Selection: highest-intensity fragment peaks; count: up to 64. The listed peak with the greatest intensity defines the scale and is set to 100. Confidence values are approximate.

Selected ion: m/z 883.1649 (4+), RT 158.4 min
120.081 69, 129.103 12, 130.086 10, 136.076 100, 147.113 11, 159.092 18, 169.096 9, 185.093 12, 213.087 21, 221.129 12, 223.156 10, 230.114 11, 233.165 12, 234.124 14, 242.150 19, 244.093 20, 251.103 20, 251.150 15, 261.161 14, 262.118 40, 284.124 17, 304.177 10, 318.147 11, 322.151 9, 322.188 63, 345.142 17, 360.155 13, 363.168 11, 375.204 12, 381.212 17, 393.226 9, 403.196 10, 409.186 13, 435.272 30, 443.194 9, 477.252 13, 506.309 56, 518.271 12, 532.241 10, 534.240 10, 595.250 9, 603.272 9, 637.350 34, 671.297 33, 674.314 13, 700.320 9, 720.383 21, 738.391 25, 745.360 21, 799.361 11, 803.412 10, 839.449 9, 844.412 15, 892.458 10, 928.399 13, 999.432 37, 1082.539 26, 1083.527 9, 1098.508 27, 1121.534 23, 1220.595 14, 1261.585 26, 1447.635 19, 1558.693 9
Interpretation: LAHLAMTTQDYSTFNFLQWYVAEQHEEEK
Certainty: 98%
Other candidates: none
Modified residues: none
Calculated mass: 3528.6296 Da
Intensity explained: 74%
Bonds covered: 16 of 28
Protein match: Ferritin (ftnA, B4EVN1)
Taxon: Proteus mirabilis
Precursor neutral mass: 3528.630 Da
Peak identities:
120.081 69 <imm F>, 129.103 12 <y1-H2O>, 130.086 10 <y1-NH3>, 136.076 100 <imm Y>, 147.113 11 <y1>, 159.092 18 <imm W>, 169.096 9 <?>, 185.093 12 <?>, 213.087 21 <?>, 221.129 12 <?>, 223.156 10 <int(HL-CO)>, 230.114 11 <int(TQ)>, 233.165 12 <int(FL-CO)>, 234.124 14 <int(FN-CO)>, 242.150 19 <int(LQ)>, 244.093 20 <int(QD)>, 251.103 20 <int(YS)>, 251.150 15 <int(HL)>, 261.161 14 <int(FL)>, 262.118 40 <int(FN)>, 284.124 17 <?>, 304.177 10 <b3-H2O>, 318.147 11 <?>, 322.151 9 <?>, 322.188 63 <b3>, 345.142 17 <int(TQD)>, 360.155 13 <?>, 363.168 11 <int(TFN)>, 375.204 12 <int(NFL)>, 381.212 17 <?>, 393.226 9 <int(AHLA)>, 403.196 10 <?>, 409.186 13 <int(FNF)>, 435.272 30 <b4>, 443.194 9 <?>, 477.252 13 <?>, 506.309 56 <b5>, 518.271 12 <?>, 532.241 10 <?>, 534.240 10 <y4>, 595.250 9 <?>, 603.272 9 <?>, 637.350 34 <b6>, 671.297 33 <y5>, 674.314 13 <?>, 700.320 9 <?>, 720.383 21 <b7-H2O>, 738.391 25 <b7>, 745.360 21 <?>, 799.361 11 <y6>, 803.412 10 <?>, 839.449 9 <b8>, 844.412 15 <?>, 892.458 10 <?>, 928.399 13 <y7>, 999.432 37 <y8>, 1082.539 26 <b10>, 1083.527 9 <?>, 1098.508 27 <y9>, 1121.534 23 <?>, 1220.595 14 <?>, 1261.585 26 <y10>, 1447.635 19 <y11>, 1558.693 9 <y12-NH3>

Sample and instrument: Organisms in this study: Candida albicans and Proteus mirabilis HI4320. Sample conditions: strain: HI4320; medium: KBM cell culture medium; treatment: none (unconditioned medium); time: 5 h. The peptides result from digestion with trypsin. Tandem mass spectra were obtained on Q Exactive HF.